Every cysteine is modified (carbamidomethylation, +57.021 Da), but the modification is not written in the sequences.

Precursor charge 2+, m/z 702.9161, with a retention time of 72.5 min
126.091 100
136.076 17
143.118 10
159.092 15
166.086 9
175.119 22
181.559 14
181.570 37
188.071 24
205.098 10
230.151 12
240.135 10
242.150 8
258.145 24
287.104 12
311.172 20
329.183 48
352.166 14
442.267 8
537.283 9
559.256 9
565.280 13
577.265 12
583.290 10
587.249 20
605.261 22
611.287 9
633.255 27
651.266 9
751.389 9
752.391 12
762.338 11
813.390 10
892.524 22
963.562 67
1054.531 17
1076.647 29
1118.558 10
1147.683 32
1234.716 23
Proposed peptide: K[+42.0106]SAIANTLLYLR (0.99)
Formula: C64H109N17O18
Theoretical neutral mass: 1403.8137 Da
Precursor mass error: +2.8 ppm
Organism: Saccharomyces cerevisiae
Observed mass: 1403.818 Da
Residues whose order the peaks leave open: N6-L11
Fragment matches: y1 175.119, y7 892.524, y8 963.562, y9 1076.647, y10 1147.683, y11 1234.716, b2 258.145, b3 329.183, b4 442.267, b2-18 240.135, b3-18 311.172, a1 143.118, a2 230.151, K(ac)-17 immonium 126.091, Y immonium 136.076

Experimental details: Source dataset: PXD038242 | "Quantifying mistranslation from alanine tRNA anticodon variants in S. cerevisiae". Species of origin: Saccharomyces cerevisiae. Conditions of this sample: material: cells; medium: medium lacking leucine and uracil. Enzymatic digestion was performed using trypsin. For these measurements the instrument was Orbitrap Eclipse and fragmentation was done by HCD.